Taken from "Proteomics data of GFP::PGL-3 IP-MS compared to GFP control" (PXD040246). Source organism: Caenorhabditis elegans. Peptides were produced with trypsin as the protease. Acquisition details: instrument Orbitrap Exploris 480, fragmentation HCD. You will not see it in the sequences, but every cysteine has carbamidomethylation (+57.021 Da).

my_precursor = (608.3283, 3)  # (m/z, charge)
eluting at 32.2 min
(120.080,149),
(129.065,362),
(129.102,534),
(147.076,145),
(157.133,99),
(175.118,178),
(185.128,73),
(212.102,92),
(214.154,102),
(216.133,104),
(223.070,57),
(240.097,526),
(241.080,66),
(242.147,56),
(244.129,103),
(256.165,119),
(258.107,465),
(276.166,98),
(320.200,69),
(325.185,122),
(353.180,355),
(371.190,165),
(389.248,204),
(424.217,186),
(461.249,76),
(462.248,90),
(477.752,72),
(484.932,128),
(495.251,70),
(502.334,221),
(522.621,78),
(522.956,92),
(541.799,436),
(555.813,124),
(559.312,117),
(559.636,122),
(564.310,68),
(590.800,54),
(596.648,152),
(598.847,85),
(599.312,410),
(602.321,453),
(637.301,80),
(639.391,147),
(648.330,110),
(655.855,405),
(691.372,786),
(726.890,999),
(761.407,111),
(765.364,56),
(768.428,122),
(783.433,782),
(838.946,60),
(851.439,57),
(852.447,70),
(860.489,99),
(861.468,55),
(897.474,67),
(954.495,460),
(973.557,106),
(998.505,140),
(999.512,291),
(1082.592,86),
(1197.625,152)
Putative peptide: EQLAALDKGEEHLITR
Estimated confidence: near certain
Modified residues: none | Molecular formula: C78H131N23O27 | Calculated monoisotopic mass: 1821.9585 Da | Intensity explained: 73% | Bond coverage: 14 of 15 | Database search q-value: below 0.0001 | Species: Caenorhabditis elegans | Neutral mass: 1821.963 Da | Stretches of unproven order: E1-Q2
What each peak is:
(120.080,149) <n/a>,
(129.065,362) <n/a>,
(129.102,534) <n/a>,
(147.076,145) <n/a>,
(157.133,99) <LA-CO internal>,
(175.118,178) <y1>,
(185.128,73) <LA internal>,
(212.102,92) <n/a>,
(214.154,102) <QL-CO internal>,
(216.133,104) <DK-CO internal>,
(223.070,57) <n/a>,
(240.097,526) <b2-H2O>,
(241.080,66) <b2-NH3>,
(242.147,56) <QL internal>,
(244.129,103) <DK internal>,
(256.165,119) <LAA internal>,
(258.107,465) <b2>,
(276.166,98) <y2>,
(320.200,69) <y5^2+>,
(325.185,122) <n/a>,
(353.180,355) <b3-H2O>,
(371.190,165) <b3>,
(389.248,204) <y3>,
(424.217,186) <b4-H2O>,
(461.249,76) <n/a>,
(462.248,90) <n/a>,
(477.752,72) <y8^2+>,
(484.932,128) <y13^3+>,
(495.251,70) <b5-H2O>,
(502.334,221) <y4>,
(522.621,78) <y14^3+>,
(522.956,92) <y14^3+ M+1>,
(541.799,436) <y9^2+>,
(555.813,124) <n/a>,
(559.312,117) <n/a>,
(559.636,122) <n/a>,
(564.310,68) <n/a>,
(590.800,54) <y10-NH3^2+>,
(596.648,152) <n/a>,
(598.847,85) <n/a>,
(599.312,410) <y10^2+>,
(602.321,453) <p-H2O^3+>,
(637.301,80) <n/a>,
(639.391,147) <y5>,
(648.330,110) <n/a>,
(655.855,405) <y11^2+>,
(691.372,786) <y12^2+>,
(726.890,999) <y13^2+>,
(761.407,111) <n/a>,
(765.364,56) <n/a>,
(768.428,122) <y6>,
(783.433,782) <y14^2+>,
(838.946,60) <y15-NH3^2+>,
(851.439,57) <n/a>,
(852.447,70) <b8-NH3>,
(860.489,99) <n/a>,
(861.468,55) <n/a>,
(897.474,67) <y7>,
(954.495,460) <y8>,
(973.557,106) <n/a>,
(998.505,140) <n/a>,
(999.512,291) <n/a>,
(1082.592,86) <y9>,
(1197.625,152) <y10>